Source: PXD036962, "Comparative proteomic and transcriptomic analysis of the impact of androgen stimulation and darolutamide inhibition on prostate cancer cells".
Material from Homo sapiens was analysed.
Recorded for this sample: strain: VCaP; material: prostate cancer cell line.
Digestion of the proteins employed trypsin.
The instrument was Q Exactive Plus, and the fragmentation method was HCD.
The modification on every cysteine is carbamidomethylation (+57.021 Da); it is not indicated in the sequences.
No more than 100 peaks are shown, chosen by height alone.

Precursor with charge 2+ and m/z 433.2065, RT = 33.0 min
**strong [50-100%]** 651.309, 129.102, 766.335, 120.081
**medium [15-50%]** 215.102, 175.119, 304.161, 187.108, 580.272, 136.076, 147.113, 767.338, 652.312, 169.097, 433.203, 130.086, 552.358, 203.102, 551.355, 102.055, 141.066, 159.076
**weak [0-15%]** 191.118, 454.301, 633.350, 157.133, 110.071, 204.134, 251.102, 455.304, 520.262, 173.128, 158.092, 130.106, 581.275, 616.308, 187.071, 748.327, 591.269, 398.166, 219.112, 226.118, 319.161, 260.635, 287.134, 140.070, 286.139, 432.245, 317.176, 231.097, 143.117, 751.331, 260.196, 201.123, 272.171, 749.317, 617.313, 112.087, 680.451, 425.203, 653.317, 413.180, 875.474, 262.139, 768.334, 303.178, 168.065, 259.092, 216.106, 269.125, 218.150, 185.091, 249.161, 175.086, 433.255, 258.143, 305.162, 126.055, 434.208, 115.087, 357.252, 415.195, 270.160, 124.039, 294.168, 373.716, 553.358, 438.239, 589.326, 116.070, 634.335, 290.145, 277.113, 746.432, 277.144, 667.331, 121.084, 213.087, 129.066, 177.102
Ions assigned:
y1+ +R: 175.119
y2+ +E: 304.161
y4+ +FE: 580.272
y5+ +A: 651.309
y6+ +D: 766.335
b2+ +VD: 215.102
b3+ +A: 286.139
y1-NH3+: 158.092
y2-NH3+: 287.134
y6-H2O+: 748.327
b4-H2O+: 415.195
a2+: 187.108
a3+: 258.143
parent++: 433.203
int(DA-CO): 159.076
int(DA): 187.071
int(AF-CO): 191.118
int(AF): 219.112
int(EE-CO): 231.097
int(EE): 259.092
imm. E: 102.055
imm. R-NH3: 112.087
imm. F: 120.081
imm. F 13C: 121.084
b2+ 13C: 216.106
y2+ 13C: 305.162
y4+ 13C: 581.275
y5+ 13C: 652.312
y5+ 13C2: 653.317
y6+ 13C: 767.338
y6+ 13C2: 768.334
What it could be:
1. VDAFEER (confidence 0.99)
Modifications: none
Molecular formula: C37H56N10O14
Calculated mass: 864.3977 Da
Matched intensity: 51%
Bonds covered: 5 of 6
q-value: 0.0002
Taxon: Homo sapiens
Precursor neutral mass: 864.398 Da
Stretches of unproven order: F4-E5